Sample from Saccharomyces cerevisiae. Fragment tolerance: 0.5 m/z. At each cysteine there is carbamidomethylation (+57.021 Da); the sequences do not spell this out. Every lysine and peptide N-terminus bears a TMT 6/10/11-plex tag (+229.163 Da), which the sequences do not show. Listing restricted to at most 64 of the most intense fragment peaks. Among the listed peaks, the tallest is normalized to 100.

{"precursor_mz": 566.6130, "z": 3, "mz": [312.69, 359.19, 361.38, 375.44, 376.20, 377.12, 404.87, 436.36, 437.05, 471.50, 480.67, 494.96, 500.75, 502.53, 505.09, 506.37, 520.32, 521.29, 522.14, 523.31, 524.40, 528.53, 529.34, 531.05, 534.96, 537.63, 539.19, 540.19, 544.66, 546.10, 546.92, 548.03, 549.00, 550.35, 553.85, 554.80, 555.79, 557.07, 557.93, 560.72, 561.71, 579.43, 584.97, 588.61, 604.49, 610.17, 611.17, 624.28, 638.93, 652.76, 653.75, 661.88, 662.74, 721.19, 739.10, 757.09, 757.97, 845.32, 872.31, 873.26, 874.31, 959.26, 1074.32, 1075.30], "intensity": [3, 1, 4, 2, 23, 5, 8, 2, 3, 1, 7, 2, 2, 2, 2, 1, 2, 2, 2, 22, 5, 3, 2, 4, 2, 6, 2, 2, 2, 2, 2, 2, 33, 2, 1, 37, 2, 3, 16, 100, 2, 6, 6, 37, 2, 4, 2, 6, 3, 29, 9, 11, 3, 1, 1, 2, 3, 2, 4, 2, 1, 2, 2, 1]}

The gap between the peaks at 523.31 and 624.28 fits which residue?
They sit 100.97 apart, and that matches threonine (T) (residue mass 101.05).

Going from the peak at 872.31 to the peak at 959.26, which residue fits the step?
The spacing of 86.95 matches serine (S), whose residue mass is 87.03.

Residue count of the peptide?
The peptide is 10 residues long.

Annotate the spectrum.
y(1) at 376.20, y(2) at 523.31, y(3) at 624.28, y(3)++ at 312.69, b(3) at 610.17, b(5) at 872.31, b(6) at 959.26, b(7)++ at 537.63, b(8)++ at 588.61, b(9)++ at 661.88, y(5)-H2O++ at 404.87, b(9)-H2O++ at 652.76, p-H2O+++ at 560.72, y(1) M+1 at 377.12, y(2) M+1 at 524.40, b(3) M+1 at 611.17, b(5) M+1 at 873.26

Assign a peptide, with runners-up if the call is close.
GCYFDSDTFK - 99%

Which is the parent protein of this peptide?
Probable oxidoreductase AIM17 (AIM17, P23180), residues 442 to 451.

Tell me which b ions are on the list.
b3, b5, b6, b7, b8 and b9.